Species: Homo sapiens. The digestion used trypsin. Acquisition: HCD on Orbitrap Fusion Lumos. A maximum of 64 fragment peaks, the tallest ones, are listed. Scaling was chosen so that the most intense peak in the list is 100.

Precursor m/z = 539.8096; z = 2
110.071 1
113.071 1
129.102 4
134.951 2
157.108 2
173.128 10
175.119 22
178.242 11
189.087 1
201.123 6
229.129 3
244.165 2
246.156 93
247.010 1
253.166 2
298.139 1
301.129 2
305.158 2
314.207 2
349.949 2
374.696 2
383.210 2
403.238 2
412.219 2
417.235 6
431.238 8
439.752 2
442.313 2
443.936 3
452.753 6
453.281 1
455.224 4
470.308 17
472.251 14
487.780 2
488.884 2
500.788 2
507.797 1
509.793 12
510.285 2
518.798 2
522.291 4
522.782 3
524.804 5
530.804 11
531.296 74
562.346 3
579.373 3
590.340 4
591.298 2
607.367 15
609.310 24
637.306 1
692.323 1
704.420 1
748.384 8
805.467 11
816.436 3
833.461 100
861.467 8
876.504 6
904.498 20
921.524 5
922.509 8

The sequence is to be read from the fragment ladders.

Neutral precursor mass: 1077.605 Da, from m/z 539.8096 at charge 2+.

Reading the y ions from the C-terminus, with water plus a proton (19.018) as the start:
y1 175.119: +156.101 = R
y2 246.156: +71.037 = A
y4 472.251: +226.095 = a gap that could be E + P
y5 609.310: +137.059 = H
Interval from the last y ion to the full peptide (MH+): 469.30 = a gap of unknown composition

The b ions, taken from the N-terminus, build up from a proton (1.007):
b2 201.123: +200.116 = a gap that could be L/I + S, or T + V
b3 314.207: +113.084 = L/I
b4 470.308: +156.101 = R
b5 607.367: +137.059 = H
b6 704.420: +97.053 = P
b7 833.461: +129.041 = E
b8 904.498: +71.037 = A
How far from the last b ion to MH+ minus water? 156.10 = R

These steps get as far as [200.116]LRHPEAR, leaving the gaps open. Any L could be I.

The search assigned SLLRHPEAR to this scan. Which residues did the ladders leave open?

- SL: calculated 200.116, observed 200.116
Whole peptide: calculated 1077.604 Da, measured 1077.605.

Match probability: 99%
Fragment assignments: b7 (833.461), y2 (246.156), precursor-NH3++ (531.296), y5 (609.310), y1 (175.119), b8 (904.498), b4 (470.308), b5 (607.367), y4 (472.251), precursor-H2O++ (530.804), a7 (805.467), a2 (173.128), y7-NH3++ (431.238), y7-NH3 (861.467), y6-NH3 (748.384), b7++ (417.235), b2 (201.123), a8 (876.504), b8++ (452.753), b5-NH3 (590.340), y4-NH3 (455.224), y2-NH3 (229.129), b7-NH3 (816.436), a5 (579.373), y5++ (305.158), b3 (314.207), y7++ (439.752), y6++ (383.210), y6-NH3++ (374.696), y8-NH3++ (487.780), a4 (442.313), y5-H2O (591.298), y1-H2O (157.108), b6 (704.420), H immonium (110.071), b4-NH3 (453.281), int. PEA (298.139)